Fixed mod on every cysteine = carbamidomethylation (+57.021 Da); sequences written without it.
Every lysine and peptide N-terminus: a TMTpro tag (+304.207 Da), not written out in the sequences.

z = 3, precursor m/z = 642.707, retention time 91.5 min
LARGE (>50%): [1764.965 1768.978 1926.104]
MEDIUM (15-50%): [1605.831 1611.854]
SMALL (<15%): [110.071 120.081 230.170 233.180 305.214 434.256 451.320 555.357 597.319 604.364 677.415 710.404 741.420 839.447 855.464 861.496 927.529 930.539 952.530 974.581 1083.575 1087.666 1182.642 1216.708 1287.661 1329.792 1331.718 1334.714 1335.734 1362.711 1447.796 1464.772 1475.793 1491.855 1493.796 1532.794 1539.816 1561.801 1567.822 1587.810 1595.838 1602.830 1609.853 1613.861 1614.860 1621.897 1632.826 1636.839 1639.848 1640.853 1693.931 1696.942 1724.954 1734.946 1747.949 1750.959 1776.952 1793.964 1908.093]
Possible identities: unidentified
Neutral mass: 1925.099 Da

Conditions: The sample was sourced from Rattus norvegicus. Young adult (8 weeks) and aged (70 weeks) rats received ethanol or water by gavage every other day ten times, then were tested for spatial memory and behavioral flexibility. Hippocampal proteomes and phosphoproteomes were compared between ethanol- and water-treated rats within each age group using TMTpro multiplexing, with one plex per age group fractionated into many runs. Recorded for this sample: material: hippocampus; time: aged (70 weeks old at start); tmt mix: ethanol gavage and water gavage rats; fraction: 11. Proteins were cut into peptides with trypsin. Source instrument: Q Exactive HF.